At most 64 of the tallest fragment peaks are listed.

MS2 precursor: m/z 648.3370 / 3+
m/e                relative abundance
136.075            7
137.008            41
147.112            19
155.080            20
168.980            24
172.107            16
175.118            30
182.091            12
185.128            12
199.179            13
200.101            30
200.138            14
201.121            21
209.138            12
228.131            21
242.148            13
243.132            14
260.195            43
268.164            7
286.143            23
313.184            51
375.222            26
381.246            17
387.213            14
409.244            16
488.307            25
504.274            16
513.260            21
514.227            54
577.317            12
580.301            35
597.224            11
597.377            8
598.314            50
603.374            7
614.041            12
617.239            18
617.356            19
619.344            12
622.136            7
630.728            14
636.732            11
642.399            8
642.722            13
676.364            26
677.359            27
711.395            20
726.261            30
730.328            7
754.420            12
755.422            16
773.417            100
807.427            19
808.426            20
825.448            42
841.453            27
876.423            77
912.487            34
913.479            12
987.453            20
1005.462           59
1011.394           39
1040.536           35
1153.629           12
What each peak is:
147.112  y1
155.080  int. PG
172.107  a2
182.091  b2-H2O
185.128  int. AI
200.101  b2
200.138  int. IN-CO
228.131  int. IN
243.132  int. IE
260.195  y2
313.184  b3
375.222  y3
387.213  y7^2
409.244  b4-NH3
488.307  y4
514.227  int. PGMLD
580.301  b6-H2O
598.314  b6
619.344  y5
676.364  y6
711.395  b7
773.417  y7
807.427  b8-H2O
825.448  b8
876.423  y8
987.453  y9-H2O
1005.462  y9
Sequence: QAIIGDINIECPGMLDLK
Confidence in the match: high
PTMs: none
Share of listed intensity explained: 56%
Cleavages seen: 14 of 17
Measured neutral mass: 1941.989 Da

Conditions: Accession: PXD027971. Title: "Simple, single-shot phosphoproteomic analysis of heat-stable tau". Organisms in this study: Macaca mulatta and Rattus norvegicus. Sample conditions: material: dorsolateral prefrontal cortex; time: 15.5 years of age; age group: young; extract: heat-stable fraction, total lysate (unenriched). The proteins underwent trypsin digestion. Acquisition instrument: Q Exactive.